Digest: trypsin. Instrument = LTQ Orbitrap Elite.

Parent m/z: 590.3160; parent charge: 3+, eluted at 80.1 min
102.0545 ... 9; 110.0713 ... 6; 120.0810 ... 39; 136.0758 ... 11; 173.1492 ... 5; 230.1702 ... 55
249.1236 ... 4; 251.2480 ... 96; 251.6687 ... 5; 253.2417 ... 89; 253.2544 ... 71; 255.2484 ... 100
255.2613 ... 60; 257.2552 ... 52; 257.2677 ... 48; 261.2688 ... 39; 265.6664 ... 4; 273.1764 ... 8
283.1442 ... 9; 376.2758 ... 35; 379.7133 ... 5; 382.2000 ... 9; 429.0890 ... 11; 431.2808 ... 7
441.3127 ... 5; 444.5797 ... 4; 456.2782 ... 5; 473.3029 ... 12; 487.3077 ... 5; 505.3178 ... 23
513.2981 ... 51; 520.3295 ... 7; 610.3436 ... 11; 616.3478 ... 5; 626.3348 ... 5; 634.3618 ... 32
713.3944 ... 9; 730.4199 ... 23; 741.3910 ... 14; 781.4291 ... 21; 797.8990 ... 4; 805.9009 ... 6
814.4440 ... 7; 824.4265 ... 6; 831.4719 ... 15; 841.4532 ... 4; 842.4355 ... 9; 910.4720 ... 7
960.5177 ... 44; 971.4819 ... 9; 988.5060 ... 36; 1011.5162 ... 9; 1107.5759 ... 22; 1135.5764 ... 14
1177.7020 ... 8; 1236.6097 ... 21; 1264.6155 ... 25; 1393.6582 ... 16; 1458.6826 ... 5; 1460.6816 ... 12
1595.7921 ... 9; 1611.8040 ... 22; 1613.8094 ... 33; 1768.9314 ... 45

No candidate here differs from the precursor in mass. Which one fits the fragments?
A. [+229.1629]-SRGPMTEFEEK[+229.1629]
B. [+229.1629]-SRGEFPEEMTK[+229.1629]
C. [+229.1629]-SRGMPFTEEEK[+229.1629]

A

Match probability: 99%
What each peak is:
* 102.0545 = imm(E)
* 120.0810 = imm(F)
* 230.1702 = tag ion
* 265.6664 = b3++
* 376.2758 = y1
* 379.7133 = b5++
* 456.2782 = b2-NH3
* 473.3029 = b2
* 487.3077 = y2-H2O
* 505.3178 = y2
* 513.2981 = b3-NH3
* 610.3436 = b4-NH3
* 616.3478 = y3-H2O
* 634.3618 = y3
* 741.3910 = b5-NH3
* 781.4291 = y4
* 841.4532 = b6-H2O
* 842.4355 = b6-NH3
* 910.4720 = y5
* 960.5177 = a7
* 971.4819 = b7-NH3
* 988.5060 = b7
* 1011.5162 = y6
* 1107.5759 = a8
* 1135.5764 = b8
* 1264.6155 = b9
* 1393.6582 = b10
* 1768.9314 = parent